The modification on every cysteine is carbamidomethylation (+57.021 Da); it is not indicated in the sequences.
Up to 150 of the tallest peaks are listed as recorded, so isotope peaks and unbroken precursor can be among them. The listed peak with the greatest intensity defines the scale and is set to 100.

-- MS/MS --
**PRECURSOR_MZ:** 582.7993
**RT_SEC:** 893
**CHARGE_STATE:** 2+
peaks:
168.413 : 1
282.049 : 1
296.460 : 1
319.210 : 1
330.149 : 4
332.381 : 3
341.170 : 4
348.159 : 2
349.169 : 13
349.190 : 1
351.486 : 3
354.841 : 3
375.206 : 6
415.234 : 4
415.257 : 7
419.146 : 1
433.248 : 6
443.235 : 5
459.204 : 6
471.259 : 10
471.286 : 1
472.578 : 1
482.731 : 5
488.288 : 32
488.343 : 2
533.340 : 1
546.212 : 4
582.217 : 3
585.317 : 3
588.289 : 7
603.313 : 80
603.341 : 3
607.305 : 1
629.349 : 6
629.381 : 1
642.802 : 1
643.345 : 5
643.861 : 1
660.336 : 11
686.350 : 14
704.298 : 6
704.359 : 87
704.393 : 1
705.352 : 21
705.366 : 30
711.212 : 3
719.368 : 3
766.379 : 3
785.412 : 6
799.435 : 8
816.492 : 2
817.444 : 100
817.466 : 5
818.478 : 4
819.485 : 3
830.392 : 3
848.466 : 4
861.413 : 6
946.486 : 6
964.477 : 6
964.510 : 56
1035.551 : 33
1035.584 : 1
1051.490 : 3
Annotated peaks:
m/z 375.206: y3
m/z 488.288: y4
m/z 603.313: y5
m/z 704.359: y6
m/z 817.444: y7
m/z 964.510: y8
m/z 1035.551: y9
m/z 348.159: b3
m/z 471.259: y4-17
m/z 686.350: y6-18
m/z 799.435: y7-18
m/z 330.149: b3-18
m/z 443.235: b4-18
m/z 433.248: int AFLT
m/z 705.366: y6+i
Peptide call: EAFLTDIEAR (0.99)
Chemical formula: C51H81N13O18
Monoisotopic mass: 1163.5823 Da
Precursor error: +1.5 ppm
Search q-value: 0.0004
Stretches of unproven order: E8-R10

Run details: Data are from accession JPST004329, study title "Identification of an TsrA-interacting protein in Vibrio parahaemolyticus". Digestion protease: trypsin.